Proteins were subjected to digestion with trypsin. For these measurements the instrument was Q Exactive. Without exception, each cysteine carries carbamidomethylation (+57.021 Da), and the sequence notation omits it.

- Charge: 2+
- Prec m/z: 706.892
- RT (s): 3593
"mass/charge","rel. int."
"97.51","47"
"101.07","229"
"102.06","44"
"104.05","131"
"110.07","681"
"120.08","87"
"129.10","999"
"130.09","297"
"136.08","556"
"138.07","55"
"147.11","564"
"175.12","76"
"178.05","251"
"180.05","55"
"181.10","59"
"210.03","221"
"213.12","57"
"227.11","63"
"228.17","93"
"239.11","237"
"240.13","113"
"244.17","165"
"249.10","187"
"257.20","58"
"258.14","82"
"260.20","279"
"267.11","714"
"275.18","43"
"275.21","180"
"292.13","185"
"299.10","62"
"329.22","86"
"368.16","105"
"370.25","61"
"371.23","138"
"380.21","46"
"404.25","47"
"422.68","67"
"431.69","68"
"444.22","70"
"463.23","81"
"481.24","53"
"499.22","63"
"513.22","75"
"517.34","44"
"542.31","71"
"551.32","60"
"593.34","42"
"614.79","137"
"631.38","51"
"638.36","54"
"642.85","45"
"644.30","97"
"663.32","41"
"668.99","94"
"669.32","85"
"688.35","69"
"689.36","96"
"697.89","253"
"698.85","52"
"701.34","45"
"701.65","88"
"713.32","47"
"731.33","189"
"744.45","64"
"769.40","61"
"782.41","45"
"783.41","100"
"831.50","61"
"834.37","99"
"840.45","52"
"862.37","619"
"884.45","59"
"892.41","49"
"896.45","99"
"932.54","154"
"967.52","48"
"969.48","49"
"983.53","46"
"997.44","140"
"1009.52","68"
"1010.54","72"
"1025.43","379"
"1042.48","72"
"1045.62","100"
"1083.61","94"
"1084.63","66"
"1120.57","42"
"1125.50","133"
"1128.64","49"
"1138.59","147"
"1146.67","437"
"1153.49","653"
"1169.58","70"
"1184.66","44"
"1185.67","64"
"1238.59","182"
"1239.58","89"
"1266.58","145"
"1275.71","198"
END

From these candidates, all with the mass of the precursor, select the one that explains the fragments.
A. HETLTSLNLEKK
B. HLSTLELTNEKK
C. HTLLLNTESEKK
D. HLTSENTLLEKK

Answer: A

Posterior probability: 99%
Labelled peaks: 102.06 (immonium E), 110.07 (immonium H), 129.10 (y1-H2O), 130.09 (y1-NH3), 147.11 (y1), 239.11 (a2), 249.10 (b2-H2O), 257.20 (y2-H2O), 267.11 (b2), 275.21 (y2), 368.16 (b3), 371.23 (LEK internal), 404.25 (y3), 463.23 (b4-H2O), 481.24 (b4), 517.34 (y4), 631.38 (y5), 638.36 (y11++), 669.32 (b6), 697.89 (precursor-H2O++), 744.45 (y6), 782.41 (b7), 831.50 (y7), 896.45 (b8), 932.54 (y8), 1009.52 (b9), 1045.62 (y9), 1120.57 (b10-H2O), 1138.59 (b10), 1146.67 (y10), 1275.71 (y11)
Likely co-fragmented peptide: SRAEAESMYQIK/2 at m/z 706.85, with 260.20 (y2), 444.22 (b4), 551.32 (y4), 644.30 (b6), 731.33 (b7), 769.40 (y6), 862.37 (b8), 1025.43 (b9), 1153.49 (b10), 1266.58 (b11)